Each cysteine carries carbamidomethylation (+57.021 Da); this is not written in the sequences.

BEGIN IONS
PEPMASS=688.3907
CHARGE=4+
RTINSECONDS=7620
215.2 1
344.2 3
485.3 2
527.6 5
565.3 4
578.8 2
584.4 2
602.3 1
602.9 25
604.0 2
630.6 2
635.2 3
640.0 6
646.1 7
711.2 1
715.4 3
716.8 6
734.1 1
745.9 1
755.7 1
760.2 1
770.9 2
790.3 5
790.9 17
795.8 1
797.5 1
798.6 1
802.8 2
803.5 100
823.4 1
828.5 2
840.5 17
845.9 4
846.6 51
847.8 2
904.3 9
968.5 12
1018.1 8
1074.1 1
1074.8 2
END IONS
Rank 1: DVEPYLVELLPAVIAKVADKQNAVR (high)
Calculated monoisotopic mass: 2749.5378 Da | Precursor error: -1.5 ppm | Matched intensity: 42% | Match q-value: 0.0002 | Source protein: Elongation factor 3 (tef3, O94489) | Location: 88-112 | Taxon: Schizosaccharomyces pombe | Observed mass: 2749.534 Da | Residues whose order the peaks leave open: D1-E3, Y5-V7, P11-D19, K20-R25
What each peak is:
- 715.4: y6
- 790.9: y15++
- 527.6: y15+++
- 602.9: y17+++
- 968.5: y18++
- 770.9: y21+++
- 344.2: b3
- 840.5: y23-H2O+++ or y23-NH3+++
- 846.6: y23+++ or y16++

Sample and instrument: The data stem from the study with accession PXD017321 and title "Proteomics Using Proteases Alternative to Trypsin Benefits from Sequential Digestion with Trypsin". Origin (species): Schizosaccharomyces pombe OY26. Conditions of this sample: strain: oy26; material: whole cell lysate; extract: in-gel digest with AspN. The sample was digested using Asp-N. Spectra were recorded on LTQ Orbitrap Elite using CID fragmentation. The fragment scans are low resolution (about ±0.5 m/z).